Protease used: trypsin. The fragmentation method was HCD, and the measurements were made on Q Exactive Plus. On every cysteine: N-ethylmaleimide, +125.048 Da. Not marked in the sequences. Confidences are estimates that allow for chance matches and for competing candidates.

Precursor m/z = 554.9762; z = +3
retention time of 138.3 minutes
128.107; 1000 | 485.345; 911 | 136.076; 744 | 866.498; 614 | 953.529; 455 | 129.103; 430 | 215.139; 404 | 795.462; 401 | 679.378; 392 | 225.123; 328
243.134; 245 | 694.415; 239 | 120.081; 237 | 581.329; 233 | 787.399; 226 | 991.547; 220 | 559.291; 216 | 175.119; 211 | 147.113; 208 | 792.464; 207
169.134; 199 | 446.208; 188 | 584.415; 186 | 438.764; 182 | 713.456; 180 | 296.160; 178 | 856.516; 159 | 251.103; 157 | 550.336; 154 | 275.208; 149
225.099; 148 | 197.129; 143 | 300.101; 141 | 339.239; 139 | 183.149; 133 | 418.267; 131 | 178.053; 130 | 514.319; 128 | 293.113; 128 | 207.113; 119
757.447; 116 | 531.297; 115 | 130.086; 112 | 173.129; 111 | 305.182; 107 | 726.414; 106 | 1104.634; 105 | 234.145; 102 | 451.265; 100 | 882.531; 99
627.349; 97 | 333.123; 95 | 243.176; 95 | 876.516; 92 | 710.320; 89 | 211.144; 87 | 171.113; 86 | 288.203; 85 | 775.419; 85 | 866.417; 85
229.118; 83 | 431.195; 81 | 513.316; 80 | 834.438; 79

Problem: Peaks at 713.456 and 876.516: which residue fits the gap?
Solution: They sit 163.060 apart, and that matches tyrosine (Y) (residue mass 163.063).

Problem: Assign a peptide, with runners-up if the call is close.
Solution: LGQM[+15.9949]ILDYEVPLKK
Certainty: confident, 99%

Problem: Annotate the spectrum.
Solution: {"y1-H2O": 129.10, "y1-NH3": 130.09, "imm Y": 136.08, "y1": 147.11, "b2": 171.11, "y4++": 243.18, "y2": 275.21, "internal GQM[+15.9949]": 333.12, "internal PLK": 339.24, "y7++": 438.76, "b4": 446.21, "y4": 485.35, "a5": 531.30, "b5": 559.29, "y5": 584.42, "y6": 713.46, "y13++": 775.42, "b7": 787.40, "y7": 876.52, "y8": 991.55, "y9": 1104.63}

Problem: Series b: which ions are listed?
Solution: b2, b4, b5 and b7.

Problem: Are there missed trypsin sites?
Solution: 1, C-terminal to K13.

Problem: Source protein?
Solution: Membrane-associated protein Hem (Hem, P55162), residues 173 to 186.

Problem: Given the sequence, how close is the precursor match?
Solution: The calculated m/z comes out at 554.9760, for an error of +0.3 ppm.